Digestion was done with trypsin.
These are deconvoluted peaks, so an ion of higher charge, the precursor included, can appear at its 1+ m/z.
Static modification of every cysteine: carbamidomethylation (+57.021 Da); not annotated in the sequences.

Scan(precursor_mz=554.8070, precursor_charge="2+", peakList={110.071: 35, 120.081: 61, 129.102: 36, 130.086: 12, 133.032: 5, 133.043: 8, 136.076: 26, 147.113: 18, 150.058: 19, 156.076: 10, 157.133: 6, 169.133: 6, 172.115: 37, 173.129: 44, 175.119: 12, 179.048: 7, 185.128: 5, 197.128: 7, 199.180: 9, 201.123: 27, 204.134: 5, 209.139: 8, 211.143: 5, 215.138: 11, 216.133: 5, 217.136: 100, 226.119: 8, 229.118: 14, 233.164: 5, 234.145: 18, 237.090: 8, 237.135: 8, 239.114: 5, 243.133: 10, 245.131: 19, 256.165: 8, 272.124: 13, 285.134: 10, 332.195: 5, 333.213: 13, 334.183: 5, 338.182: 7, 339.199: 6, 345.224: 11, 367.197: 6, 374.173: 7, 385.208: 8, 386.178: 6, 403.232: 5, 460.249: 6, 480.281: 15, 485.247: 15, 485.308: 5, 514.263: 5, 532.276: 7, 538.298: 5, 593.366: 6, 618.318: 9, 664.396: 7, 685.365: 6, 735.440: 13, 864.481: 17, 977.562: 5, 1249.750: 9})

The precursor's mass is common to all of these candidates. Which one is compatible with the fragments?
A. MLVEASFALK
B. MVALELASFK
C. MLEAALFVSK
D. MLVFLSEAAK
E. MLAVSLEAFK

Best fit: C
How many b and y ions match? 4 for A, 2 for B, 11 for C, 4 for D and 4 for E.

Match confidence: 99%
Matched peaks: y1+ at 147.11, y2+ at 234.15, y3+ at 333.21, y4+ at 480.28, y5+ at 593.37, y6+ at 664.40, y7+ at 735.44, y8+ at 864.48, y9+ at 977.56, b2+ at 245.13, b3+ at 374.17, y1-H2O+ at 129.10, y1-NH3+ at 130.09, y2-H2O+ at 216.13, a2+ at 217.14, internal-AAL at 256.17, internal-EAA at 272.12, internal-ALF at 332.20, internal-LEAA at 385.21, internal-AALF at 403.23, F immonium at 120.08